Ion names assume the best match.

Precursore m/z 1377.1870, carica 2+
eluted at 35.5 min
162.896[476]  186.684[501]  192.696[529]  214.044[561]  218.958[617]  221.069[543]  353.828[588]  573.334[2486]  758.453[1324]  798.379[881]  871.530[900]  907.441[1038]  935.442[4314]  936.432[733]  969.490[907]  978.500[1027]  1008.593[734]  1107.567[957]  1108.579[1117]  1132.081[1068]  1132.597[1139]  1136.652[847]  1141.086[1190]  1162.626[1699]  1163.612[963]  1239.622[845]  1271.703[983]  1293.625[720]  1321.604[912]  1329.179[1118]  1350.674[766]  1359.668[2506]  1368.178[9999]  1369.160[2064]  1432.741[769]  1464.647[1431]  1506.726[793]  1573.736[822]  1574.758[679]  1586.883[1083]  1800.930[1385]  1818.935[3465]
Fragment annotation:
precursor-18(2+): 1368.178
b9: 935.442
y17: 1818.935
y5: 573.334
b15: 1464.647
y17-18: 1800.930
y7: 758.453
y21(2+): 1141.086
y21-18(2+): 1132.081
a9: 907.441
y18(2+): 978.500
y11-18: 1271.703
y18-18(2+): 969.490
y8: 871.530
b8: 798.379
y10: 1136.652
y9: 1008.593
Candidate: GVAMNPVEHPFGGGNH(+15.99)QHIGKPSTIR - speculative, 20%; or GVAMNPVEHP(+15.99)FGGGNHQHIGKPSTIR - speculative, 15%
Precursor neutral mass: 2752.359 Da

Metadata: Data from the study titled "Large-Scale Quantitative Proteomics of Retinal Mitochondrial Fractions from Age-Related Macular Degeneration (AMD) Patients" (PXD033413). The sample material stems from Homo sapiens. Recorded for this sample: material: retinal pigment epithelium, organelle-enriched fraction; clinical group: early AMD (Minnesota Grading System stage 2). Proteolytic enzyme: trypsin. The spectra were recorded on Orbitrap Fusion Lumos.